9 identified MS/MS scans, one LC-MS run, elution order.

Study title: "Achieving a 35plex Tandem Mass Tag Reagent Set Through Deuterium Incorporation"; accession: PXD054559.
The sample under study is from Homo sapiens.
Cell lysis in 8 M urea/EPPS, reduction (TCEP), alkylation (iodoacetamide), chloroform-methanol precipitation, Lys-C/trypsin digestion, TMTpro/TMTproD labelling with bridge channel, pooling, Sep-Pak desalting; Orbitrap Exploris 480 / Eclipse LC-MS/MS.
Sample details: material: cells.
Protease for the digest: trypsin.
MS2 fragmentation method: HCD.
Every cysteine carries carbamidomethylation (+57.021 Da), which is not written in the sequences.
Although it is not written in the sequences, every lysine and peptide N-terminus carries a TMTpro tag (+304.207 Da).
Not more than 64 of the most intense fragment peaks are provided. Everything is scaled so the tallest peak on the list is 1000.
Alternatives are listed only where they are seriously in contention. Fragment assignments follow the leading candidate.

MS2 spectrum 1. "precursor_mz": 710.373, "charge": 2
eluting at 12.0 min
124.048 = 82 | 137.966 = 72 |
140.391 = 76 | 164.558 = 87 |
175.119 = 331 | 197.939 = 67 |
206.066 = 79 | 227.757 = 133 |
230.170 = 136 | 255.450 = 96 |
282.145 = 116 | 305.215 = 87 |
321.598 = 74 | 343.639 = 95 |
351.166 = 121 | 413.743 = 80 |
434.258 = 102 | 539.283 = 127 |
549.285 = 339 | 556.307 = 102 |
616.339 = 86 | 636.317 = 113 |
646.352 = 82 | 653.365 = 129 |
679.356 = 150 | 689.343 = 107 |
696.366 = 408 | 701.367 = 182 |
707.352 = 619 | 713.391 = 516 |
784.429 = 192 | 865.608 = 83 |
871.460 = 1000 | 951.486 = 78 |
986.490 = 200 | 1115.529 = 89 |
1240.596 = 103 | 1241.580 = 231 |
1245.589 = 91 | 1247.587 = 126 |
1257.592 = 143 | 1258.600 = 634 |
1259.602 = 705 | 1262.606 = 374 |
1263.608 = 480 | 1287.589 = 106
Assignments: 175.12 is y1+; 616.34 is y6+; 713.39 is y7+; 784.43 is y8+; 871.46 is y9+; 986.49 is y10+; 434.26 is b1+; 549.29 is b2+; 636.32 is b3+; 707.35 is b4+; 696.37 is y7-NH3+; 689.34 is b4-H2O+; 679.36 is a4+; 701.37 is precursor-H2O++; 282.15 is int PPS; 539.28 is int PPSSVA; 305.22 is intact tag
Peptide call: EDSAPPSSVAR
Reliability: 99%
Next best: nothing close
Mods: only the fixed ones | Bond coverage: 6 of 10 | Source protein: GTP-binding protein 4 (GTPBP4, Q9BZE4) | Precursor neutral mass: 1418.731 Da

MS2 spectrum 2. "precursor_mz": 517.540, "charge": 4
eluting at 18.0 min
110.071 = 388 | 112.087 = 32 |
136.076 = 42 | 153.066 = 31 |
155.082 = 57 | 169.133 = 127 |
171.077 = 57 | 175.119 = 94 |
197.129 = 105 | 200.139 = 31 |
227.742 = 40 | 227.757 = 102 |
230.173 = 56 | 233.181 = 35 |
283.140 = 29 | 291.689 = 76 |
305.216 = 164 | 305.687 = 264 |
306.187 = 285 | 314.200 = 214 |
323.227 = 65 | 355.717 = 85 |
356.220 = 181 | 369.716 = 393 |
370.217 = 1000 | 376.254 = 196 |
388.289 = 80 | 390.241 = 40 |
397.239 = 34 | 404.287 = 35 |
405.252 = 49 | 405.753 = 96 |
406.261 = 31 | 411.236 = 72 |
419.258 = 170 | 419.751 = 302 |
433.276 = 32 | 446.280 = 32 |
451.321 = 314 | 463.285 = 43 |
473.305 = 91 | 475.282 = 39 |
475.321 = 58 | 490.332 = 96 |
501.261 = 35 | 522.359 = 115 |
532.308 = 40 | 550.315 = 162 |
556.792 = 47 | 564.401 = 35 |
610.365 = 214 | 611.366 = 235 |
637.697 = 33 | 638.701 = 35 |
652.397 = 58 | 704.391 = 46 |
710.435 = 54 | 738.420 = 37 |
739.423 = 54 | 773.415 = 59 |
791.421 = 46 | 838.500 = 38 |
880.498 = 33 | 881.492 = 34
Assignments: 451.32 is y1+; 522.36 is y2+; 710.44 is y4+; 355.72 is y4++; 838.50 is y5+; 419.75 is y5++; 406.26 is b1+; 463.29 is b2+; 550.32 is b3+; 704.39 is b5+; 791.42 is b6+; 411.24 is y5-NH3++; 532.31 is b3-H2O+; 773.42 is b6-H2O+; 305.22 is intact tag
Peptide call: TGSPGSPGAGGVQSTAK
Reliability: 95%
Next best: nothing close
Mods: only the fixed ones | Bond coverage: 9 of 16 | Source protein: Cytoplasmic dynein 1 light intermediate chain 2 (DYNC1LI2, O43237) | Precursor neutral mass: 2066.131 Da

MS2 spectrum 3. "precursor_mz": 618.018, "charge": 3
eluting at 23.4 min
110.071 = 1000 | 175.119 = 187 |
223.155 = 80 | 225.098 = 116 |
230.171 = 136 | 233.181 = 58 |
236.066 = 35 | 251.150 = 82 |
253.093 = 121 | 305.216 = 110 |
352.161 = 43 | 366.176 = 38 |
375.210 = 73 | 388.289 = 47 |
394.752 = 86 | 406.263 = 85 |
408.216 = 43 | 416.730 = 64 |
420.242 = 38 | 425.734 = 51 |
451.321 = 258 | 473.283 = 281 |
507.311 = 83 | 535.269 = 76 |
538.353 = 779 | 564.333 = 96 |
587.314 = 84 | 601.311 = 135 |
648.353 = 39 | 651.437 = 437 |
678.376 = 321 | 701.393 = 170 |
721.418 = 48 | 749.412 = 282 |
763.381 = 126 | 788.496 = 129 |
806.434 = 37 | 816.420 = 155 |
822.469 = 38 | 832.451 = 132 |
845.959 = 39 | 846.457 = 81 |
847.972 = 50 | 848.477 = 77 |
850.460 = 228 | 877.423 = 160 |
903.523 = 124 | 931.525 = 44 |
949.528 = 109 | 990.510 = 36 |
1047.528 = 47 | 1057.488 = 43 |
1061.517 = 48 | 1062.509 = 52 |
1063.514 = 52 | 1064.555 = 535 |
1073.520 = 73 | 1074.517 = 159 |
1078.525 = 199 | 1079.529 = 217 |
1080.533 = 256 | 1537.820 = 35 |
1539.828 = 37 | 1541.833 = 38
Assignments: 451.32 is y1+; 538.35 is y2+; 651.44 is y3+; 788.50 is y4+; 394.75 is y4++; 903.52 is y5+; 406.26 is b1+; 507.31 is b2+; 564.33 is b3+; 678.38 is b4+; 749.41 is b5+; 850.46 is b6+; 949.53 is b7+; 1064.56 is b8+; 601.31 is b9++; 832.45 is b6-H2O+; 931.53 is b7-H2O+; 1047.53 is b8-NH3+; 721.42 is a5+; 822.47 is a6+; 223.16 is int HL-CO; 225.10 is int DH-CO; 251.15 is int HL; 253.09 is int DH; 352.16 is int VDH; 366.18 is int DHL; 110.07 is H immonium; 305.22 is intact tag
Peptide call: TTGNATVDHLSK
Reliability: 99%
Next best: nothing close
Mods: only the fixed ones | Bond coverage: 11 of 11 | Source protein: E3 ubiquitin-protein ligase RING1 (RING1, Q06587) | Precursor neutral mass: 1851.032 Da

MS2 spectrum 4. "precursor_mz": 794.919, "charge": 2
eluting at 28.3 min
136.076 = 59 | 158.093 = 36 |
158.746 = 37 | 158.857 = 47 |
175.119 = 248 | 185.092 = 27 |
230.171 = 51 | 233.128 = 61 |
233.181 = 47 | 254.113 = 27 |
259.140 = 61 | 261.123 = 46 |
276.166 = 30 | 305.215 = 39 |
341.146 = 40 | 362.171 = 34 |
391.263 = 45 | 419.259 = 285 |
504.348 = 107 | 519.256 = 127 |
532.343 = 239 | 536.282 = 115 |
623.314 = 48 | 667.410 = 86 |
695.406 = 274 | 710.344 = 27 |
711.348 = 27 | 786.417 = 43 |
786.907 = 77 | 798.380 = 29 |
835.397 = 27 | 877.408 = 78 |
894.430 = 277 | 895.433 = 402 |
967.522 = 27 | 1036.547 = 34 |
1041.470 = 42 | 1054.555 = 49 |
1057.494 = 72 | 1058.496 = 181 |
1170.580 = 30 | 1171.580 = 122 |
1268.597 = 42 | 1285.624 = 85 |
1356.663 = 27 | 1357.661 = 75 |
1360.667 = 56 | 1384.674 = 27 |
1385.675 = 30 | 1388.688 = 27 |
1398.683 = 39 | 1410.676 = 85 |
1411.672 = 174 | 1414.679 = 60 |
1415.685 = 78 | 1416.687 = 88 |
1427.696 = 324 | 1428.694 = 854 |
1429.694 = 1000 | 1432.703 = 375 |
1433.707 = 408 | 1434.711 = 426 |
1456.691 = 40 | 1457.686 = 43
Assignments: 175.12 is y1+; 276.17 is y2+; 536.28 is y4+; 623.31 is y5+; 710.34 is y6+; 894.43 is y8+; 1057.49 is y9+; 1170.58 is y10+; 419.26 is b1+; 532.34 is b2+; 695.41 is b3+; 158.09 is y1-NH3+; 259.14 is y2-NH3+; 519.26 is y4-NH3+; 877.41 is y8-NH3+; 391.26 is a1+; 504.35 is a2+; 667.41 is a3+; 362.17 is int PYT; 136.08 is Y immonium; 305.22 is intact tag
Peptide call: NLYPSSSPYTR
Reliability: 99%
Next best: nothing close
Mods: only the fixed ones | Bond coverage: 8 of 10 | Source protein: Protein SGT1 homolog (SUGT1, Q9Y2Z0) | Precursor neutral mass: 1587.823 Da

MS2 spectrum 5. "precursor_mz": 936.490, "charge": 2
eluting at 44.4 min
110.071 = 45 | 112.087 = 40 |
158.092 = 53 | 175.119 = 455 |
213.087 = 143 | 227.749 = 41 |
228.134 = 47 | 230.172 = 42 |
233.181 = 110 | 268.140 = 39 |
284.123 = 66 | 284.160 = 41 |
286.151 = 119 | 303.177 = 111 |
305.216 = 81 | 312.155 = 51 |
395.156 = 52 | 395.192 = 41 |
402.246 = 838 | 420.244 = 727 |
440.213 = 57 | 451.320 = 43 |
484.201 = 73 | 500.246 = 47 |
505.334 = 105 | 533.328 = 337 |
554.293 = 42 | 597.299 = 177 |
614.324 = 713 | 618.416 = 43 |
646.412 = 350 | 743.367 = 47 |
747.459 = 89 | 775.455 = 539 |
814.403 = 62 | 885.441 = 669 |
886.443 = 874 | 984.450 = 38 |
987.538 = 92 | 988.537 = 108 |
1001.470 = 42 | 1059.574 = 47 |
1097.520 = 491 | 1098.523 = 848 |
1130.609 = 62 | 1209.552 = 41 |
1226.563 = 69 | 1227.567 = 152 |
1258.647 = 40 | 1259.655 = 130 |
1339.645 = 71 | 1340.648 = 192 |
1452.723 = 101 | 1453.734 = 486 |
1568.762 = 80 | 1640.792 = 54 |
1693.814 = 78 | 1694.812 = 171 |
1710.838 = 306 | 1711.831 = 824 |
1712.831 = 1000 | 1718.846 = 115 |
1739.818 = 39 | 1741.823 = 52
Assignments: 175.12 is y1+; 303.18 is y2+; 402.25 is y3+; 614.32 is y5+; 743.37 is y6+; 814.40 is y7+; 885.44 is y8+; 1097.52 is y10+; 1226.56 is y11+; 1339.65 is y12+; 1452.72 is y13+; 420.24 is b1+; 533.33 is b2+; 646.41 is b3+; 775.46 is b4+; 987.54 is b6+; 1258.65 is b9+; 158.09 is y1-NH3+; 286.15 is y2-NH3+; 500.25 is y4-NH3+; 597.30 is y5-NH3+; 505.33 is a2+; 618.42 is a3+; 747.46 is a4+; 213.09 is int PD; 228.13 is int VQ; 284.12 is int PDA; 312.16 is int PDV; 440.21 is int PDVQ; 484.20 is int PDAAE; 112.09 is R-NH3 immonium; 305.22 is intact tag; 988.54 is b6+ iso1
Peptide call: DILEPDAAEPDVQR
Reliability: 99%
Next best: nothing close
Mods: only the fixed ones | Bond coverage: 11 of 13 | Source protein: Gasdermin-D (GSDMD, P57764) | Precursor neutral mass: 1870.965 Da

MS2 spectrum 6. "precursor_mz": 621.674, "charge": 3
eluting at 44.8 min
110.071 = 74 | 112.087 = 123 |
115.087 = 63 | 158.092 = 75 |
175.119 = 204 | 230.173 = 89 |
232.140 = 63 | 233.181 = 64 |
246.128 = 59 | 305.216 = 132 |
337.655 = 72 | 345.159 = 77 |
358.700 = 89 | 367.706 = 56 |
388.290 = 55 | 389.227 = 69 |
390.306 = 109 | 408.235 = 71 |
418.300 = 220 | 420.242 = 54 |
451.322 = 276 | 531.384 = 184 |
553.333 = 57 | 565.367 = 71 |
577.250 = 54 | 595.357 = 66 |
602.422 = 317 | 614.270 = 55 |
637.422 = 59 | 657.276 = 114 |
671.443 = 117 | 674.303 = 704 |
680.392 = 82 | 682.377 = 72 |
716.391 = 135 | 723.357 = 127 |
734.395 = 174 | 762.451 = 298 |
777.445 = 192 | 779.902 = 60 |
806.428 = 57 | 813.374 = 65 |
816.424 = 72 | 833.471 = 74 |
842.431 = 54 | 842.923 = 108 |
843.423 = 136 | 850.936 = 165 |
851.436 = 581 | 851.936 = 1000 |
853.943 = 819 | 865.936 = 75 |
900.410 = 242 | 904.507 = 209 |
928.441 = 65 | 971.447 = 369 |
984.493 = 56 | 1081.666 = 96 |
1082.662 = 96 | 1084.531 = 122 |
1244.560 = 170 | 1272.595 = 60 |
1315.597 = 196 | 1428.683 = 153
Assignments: 175.12 is y1+; 232.14 is y2+; 577.25 is y5+; 674.30 is y6+; 337.66 is y6++; 723.36 is y13++; 418.30 is b1+; 531.38 is b2+; 602.42 is b3+; 762.45 is b4+; 595.36 is b8++; 158.09 is y1-NH3+; 657.28 is y6-NH3+; 813.37 is y7-NH3+; 900.41 is y8-NH3+; 971.45 is y9-NH3+; 1084.53 is y10-NH3+; 1244.56 is y11-NH3+; 1315.60 is y12-NH3+; 1428.68 is y13-NH3+; 390.31 is a1+; 345.16 is int LAC; 112.09 is R-NH3 immonium; 305.22 is intact tag
Peptide call: LLACIASRPGQCGR
Reliability: 99%
Next best: nothing close
Mods: only the fixed ones | Bond coverage: 8 of 13 | Source protein: Small ribosomal subunit protein eS8 (RPS8, P62241) | Precursor neutral mass: 1862.000 Da

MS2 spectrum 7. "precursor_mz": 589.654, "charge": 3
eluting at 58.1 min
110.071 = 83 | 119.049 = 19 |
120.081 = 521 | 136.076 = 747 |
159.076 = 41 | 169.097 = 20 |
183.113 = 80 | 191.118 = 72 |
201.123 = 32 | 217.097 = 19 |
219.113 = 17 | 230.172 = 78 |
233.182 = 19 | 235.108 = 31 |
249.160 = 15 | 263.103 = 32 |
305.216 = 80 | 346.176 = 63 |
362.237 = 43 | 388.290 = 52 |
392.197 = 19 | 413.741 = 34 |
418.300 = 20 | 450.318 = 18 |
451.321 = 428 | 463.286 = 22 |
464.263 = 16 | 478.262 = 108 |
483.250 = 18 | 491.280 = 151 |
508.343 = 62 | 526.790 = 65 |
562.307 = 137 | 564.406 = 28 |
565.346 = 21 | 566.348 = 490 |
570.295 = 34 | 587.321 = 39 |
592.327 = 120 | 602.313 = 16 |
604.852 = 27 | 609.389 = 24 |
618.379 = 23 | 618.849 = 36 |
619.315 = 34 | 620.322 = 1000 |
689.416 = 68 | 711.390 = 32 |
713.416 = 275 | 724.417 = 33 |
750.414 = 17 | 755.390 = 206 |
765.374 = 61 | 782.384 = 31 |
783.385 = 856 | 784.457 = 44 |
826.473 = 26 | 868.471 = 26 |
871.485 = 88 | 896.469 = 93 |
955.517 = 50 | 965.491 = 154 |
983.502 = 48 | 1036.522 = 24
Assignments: 451.32 is y1+; 566.35 is y2+; 713.42 is y3+; 784.46 is y4+; 871.49 is y5+; 362.24 is b1+; 491.28 is b2+; 620.32 is b3+; 783.39 is b4+; 896.47 is b5+; 983.50 is b6+; 602.31 is b3-H2O+; 765.37 is b4-H2O+; 965.49 is b6-H2O+; 1036.52 is b7-H2O+; 463.29 is a2+; 592.33 is a3+; 755.39 is a4+; 868.47 is a5+; 159.08 is int SA; 183.11 is int LS-H2O; 191.12 is int AF-CO; 201.12 is int LS; 219.11 is int AF; 235.11 is int FD-CO; 263.10 is int FD; 120.08 is F immonium; 136.08 is Y immonium; 305.22 is intact tag
Peptide call: GEEYLSAFDK
Reliability: 99%
Next best: nothing close
Mods: only the fixed ones | Bond coverage: 9 of 9 | Source protein: Protein PRRC2B (PRRC2B, Q5JSZ5) | Precursor neutral mass: 1765.940 Da

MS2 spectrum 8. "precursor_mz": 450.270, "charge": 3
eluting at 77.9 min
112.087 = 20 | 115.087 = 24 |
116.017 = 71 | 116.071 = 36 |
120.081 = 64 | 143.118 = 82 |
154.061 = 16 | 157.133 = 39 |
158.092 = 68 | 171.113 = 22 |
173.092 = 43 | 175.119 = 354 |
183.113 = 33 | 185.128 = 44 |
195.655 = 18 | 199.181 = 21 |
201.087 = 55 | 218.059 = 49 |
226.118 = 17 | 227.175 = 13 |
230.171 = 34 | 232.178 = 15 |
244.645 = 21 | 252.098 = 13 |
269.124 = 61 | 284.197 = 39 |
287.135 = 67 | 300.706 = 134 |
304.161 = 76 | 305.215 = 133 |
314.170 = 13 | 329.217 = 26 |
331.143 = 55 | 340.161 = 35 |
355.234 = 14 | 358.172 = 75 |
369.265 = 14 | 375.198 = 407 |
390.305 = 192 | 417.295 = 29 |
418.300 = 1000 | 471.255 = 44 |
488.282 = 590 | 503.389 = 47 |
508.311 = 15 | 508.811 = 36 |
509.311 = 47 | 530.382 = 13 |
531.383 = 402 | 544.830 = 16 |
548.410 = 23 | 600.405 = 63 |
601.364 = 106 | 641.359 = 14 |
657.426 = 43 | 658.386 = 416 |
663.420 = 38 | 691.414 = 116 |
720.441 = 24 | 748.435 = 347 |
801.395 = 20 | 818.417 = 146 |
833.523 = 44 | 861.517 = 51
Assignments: 175.12 is y1+; 304.16 is y2+; 375.20 is y3+; 488.28 is y4+; 244.65 is y4++; 601.36 is y5+; 658.39 is y6+; 818.42 is y7+; 418.30 is b1+; 531.38 is b2+; 691.41 is b3+; 748.44 is b4+; 861.52 is b5+; 158.09 is y1-NH3+; 287.14 is y2-NH3+; 358.17 is y3-NH3+; 471.26 is y4-NH3+; 641.36 is y6-NH3+; 801.40 is y7-NH3+; 390.31 is a1+; 503.39 is a2+; 663.42 is a3+; 720.44 is a4+; 833.52 is a5+; 143.12 is int GL-CO; 157.13 is int LA-CO; 171.11 is int GL; 173.09 is int AE-CO; 185.13 is int LA; 199.18 is int LL-CO; 201.09 is int AE; 218.06 is int CG; 227.18 is int LL; 284.20 is int GLL; 314.17 is int LAE; 331.14 is int LCG; 355.23 is int GLLA; 112.09 is R-NH3 immonium; 305.22 is intact tag
Peptide call: LLCGLLAER
Reliability: 99%
Next best: nothing close
Mods: only the fixed ones | Bond coverage: 8 of 8 | Source protein: Macrophage migration inhibitory factor (MIF, P14174) | Precursor neutral mass: 1347.788 Da

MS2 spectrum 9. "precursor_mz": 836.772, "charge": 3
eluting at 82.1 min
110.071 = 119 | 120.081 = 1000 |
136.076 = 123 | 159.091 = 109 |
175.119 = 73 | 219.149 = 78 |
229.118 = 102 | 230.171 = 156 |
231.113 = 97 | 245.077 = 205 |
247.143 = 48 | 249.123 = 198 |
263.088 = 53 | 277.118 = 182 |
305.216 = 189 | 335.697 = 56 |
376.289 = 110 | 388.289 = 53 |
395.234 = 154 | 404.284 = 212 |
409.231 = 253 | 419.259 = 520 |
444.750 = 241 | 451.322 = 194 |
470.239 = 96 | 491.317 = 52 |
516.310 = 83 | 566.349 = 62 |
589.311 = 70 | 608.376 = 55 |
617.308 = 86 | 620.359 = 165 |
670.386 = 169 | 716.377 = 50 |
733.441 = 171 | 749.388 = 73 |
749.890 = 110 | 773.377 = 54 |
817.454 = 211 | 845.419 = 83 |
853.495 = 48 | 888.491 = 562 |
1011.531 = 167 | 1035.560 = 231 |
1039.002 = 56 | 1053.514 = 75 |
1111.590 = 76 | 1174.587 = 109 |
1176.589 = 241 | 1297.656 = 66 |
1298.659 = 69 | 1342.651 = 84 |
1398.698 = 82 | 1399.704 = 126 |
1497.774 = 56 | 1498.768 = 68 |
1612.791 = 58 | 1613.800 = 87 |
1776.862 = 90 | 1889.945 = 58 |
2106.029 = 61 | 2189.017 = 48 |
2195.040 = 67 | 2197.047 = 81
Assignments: 451.32 is y1+; 566.35 is y2+; 853.50 is y4+; 1111.59 is y6+; 1297.66 is y7+; 1398.70 is y8+; 1497.77 is y9+; 749.39 is y9++; 1612.79 is y10+; 404.28 is b1+; 491.32 is b2+; 620.36 is b3+; 733.44 is b4+; 1011.53 is b6+; 376.29 is a1+; 136.08 is Y immonium; 159.09 is W immonium; 305.22 is intact tag; 749.89 is y9++ iso1; 1298.66 is y7+ iso1; 1399.70 is y8+ iso1; 1498.77 is y9+ iso1; 1613.80 is y10+ iso1
Peptide call: VSELYDVTWEEMRDK
Reliability: 99%
Next best: nothing close
Mods: only the fixed ones | Bond coverage: 12 of 14 | Source protein: ER membrane protein complex subunit 2 (EMC2, Q15006) | Precursor neutral mass: 2507.294 Da